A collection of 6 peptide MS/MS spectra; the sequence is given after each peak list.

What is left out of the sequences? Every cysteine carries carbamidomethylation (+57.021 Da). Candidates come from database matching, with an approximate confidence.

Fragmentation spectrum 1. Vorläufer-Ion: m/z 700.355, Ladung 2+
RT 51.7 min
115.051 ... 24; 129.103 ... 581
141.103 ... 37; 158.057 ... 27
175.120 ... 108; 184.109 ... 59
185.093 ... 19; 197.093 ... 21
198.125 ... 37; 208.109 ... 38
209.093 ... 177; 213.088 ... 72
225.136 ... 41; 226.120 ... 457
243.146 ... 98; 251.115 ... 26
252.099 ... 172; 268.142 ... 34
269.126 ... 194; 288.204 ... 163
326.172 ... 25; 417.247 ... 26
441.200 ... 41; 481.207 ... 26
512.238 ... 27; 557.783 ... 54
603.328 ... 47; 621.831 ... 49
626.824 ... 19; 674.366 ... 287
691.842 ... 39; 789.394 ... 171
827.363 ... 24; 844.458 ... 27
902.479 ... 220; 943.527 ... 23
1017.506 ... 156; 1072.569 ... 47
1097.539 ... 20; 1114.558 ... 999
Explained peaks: b1 158.057 | y1 175.120 | PD-CO internal 185.093 | PD internal 213.088 | b2-H2O 268.142 | b2-NH3 269.126 | y2 288.204 | PDI internal 326.172 | y3 417.247 | PDID internal 441.200 | b4-NH3 481.207 | PDIDA internal 512.238 | y9++ 557.783 | y4 603.328 | y10++ 621.831 | y5 674.366 | prec-NH3++ 691.842 | y6 789.394 | y7 902.479 | y8 1017.506 | y9-NH3 1097.539 | y9 1114.558
Proposed peptides:
  (carb)-NKPDIDAWELR (near certain, 99%)
PTMs: carbamylation on the N-terminus
Explained intensity: 60%
Precursor neutral mass: 1398.695 Da

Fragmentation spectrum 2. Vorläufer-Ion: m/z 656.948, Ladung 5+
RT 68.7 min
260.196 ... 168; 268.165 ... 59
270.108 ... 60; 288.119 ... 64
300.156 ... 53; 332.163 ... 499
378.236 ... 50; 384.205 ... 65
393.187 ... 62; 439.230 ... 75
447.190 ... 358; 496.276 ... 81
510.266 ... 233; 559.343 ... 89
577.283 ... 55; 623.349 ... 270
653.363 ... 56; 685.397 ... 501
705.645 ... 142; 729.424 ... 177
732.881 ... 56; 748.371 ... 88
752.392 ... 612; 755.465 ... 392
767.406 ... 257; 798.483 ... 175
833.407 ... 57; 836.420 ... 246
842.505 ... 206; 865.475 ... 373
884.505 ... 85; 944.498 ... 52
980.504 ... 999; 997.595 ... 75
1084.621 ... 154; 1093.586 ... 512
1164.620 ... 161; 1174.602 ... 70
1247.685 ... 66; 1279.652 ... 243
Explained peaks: ALD internal 300.156 | y3 439.230 | y4 510.266 | y5 623.349 | y6 752.392 | y7 865.475 | y8 980.504 | y9 1093.586 | y10 1164.620
Proposed peptides:
  (carb)-DLARLLRDYQELMNTKLALDLEIATYR (very likely, 90%)
PTMs: carbamylation on the N-terminus
Explained intensity: 41%
Precursor neutral mass: 3279.704 Da

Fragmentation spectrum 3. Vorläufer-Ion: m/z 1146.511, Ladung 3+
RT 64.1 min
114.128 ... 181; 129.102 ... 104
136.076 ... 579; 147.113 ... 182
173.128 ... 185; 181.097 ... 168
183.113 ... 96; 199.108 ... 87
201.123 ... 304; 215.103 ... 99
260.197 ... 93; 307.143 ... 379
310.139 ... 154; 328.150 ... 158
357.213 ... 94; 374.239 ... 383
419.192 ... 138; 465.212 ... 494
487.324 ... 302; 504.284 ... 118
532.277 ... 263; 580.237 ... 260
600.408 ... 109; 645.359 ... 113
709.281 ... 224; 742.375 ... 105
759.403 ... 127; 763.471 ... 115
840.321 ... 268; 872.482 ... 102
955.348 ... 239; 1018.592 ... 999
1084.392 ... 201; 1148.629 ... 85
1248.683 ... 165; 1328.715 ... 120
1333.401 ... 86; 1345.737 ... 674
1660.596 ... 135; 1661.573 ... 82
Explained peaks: y1-H2O 129.102 | imm Y 136.076 | y1 147.113 | PT-H2O internal 181.097 | PT internal 199.108 | a2 201.123 | y2 260.197 | PTE-H2O internal 310.139 | PTE internal 328.150 | y3-NH3 357.213 | y3 374.239 | PGTY internal 419.192 | y4 487.324 | YIIN internal 504.284 | PGTYI internal 532.277 | y5 600.408 | PGTYII internal 645.359 | y6 763.471 | y9 1018.592 | y11 1248.683 | y12-NH3 1328.715 | y12 1345.737
Proposed peptides:
  DINCEDMEDGTCKVTYCPTEPGTYIINIK with an M+1 precursor (very likely, 90%)
PTMs: only the fixed ones
Explained intensity: 62%
Precursor neutral mass: 3436.511 Da (M+1 peak)

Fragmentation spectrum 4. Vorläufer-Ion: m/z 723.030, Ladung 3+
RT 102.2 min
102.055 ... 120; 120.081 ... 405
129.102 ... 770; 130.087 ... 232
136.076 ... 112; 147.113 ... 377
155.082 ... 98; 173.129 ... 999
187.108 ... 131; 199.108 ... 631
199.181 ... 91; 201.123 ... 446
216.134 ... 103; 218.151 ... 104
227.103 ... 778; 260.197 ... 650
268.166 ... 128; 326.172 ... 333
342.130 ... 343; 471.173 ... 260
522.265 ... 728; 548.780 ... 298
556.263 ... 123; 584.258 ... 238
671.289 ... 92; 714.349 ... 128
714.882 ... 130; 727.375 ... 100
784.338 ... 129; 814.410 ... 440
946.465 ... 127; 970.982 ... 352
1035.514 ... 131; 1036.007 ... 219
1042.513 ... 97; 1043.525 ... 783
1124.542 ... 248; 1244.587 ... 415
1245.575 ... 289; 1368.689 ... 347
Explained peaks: imm E 102.055 | y1-H2O 129.102 | y1-NH3 130.087 | y1 147.113 | IS-CO internal 173.129 | a2 199.108 | IS internal 201.123 | SK internal 216.134 | b2 227.103 | y2 260.197 | PEV internal 326.172 | b3 342.130 | b4 471.173 | y9++ 522.265 | a5 556.263 | b5 584.258 | b6 671.289 | y8 946.465 | y17++ 970.982 | y18++ 1035.514 | y18++ M+1 1036.007 | y9 1043.525 | b10 1124.542 | y12 1368.689
Proposed peptides:
  PEDEISKPEVPEDVDLDLK (near certain, 99%)
PTMs: none
Explained intensity: 75%
Precursor neutral mass: 2166.068 Da

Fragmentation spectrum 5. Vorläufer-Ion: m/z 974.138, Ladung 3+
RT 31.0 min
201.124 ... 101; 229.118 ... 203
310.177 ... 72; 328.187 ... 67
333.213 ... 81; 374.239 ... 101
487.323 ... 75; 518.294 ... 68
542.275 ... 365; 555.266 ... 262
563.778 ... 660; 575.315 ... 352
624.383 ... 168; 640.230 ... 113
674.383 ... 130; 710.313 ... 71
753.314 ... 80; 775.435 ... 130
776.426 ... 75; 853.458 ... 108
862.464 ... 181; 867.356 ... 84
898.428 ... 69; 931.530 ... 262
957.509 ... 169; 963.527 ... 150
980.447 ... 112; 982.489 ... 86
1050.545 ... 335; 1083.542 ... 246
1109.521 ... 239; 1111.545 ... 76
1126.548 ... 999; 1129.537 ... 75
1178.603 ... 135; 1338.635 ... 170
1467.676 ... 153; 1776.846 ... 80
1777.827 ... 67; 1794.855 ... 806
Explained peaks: TV internal 201.124 | EV internal 229.118 | EVV-H2O internal 310.177 | EVV internal 328.187 | y3 333.213 | y5 518.294 | y6 575.315 | y7 674.383 | y8 775.435 | y9 862.464 | y11 1050.545 | y12 1178.603 | y13 1338.635 | y14 1467.676 | y17-H2O 1776.846 | y17-NH3 1777.827 | y17 1794.855
Proposed peptides:
  (carb)-HCEKLASEKEVVECQSTSTVGGQSVK (very likely, 90%)
PTMs: carbamylation on the N-terminus
Explained intensity: 40%
Precursor neutral mass: 2919.392 Da

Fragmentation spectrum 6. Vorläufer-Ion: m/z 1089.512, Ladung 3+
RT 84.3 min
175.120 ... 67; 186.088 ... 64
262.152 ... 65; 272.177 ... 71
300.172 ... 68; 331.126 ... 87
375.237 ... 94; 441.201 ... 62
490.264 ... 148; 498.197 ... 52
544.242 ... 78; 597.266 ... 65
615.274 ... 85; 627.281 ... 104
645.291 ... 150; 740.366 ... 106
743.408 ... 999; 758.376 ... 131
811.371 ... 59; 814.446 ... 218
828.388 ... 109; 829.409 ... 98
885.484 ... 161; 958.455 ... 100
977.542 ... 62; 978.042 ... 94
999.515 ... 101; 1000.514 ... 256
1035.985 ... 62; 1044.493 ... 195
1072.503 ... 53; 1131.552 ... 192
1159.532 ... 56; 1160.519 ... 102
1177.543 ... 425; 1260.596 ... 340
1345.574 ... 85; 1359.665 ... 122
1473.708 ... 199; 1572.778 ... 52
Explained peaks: y1 175.120 | NA internal 186.088 | y2 262.152 | y3 375.237 | y4 490.264 | y7 743.408 | y8 814.446 | y9 885.484 | y10 1000.514 | y11 1131.552 | y12 1260.596 | y13 1359.665 | y14 1473.708
Proposed peptides:
  (carb)-HEEEMNALRGQVGGEINVEMDAAPGVDLSR (very likely, 90%)
PTMs: carbamylation on the N-terminus
Explained intensity: 52%
Precursor neutral mass: 3265.514 Da

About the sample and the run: The sample was prepared from Homo sapiens. Fragmented using HCD.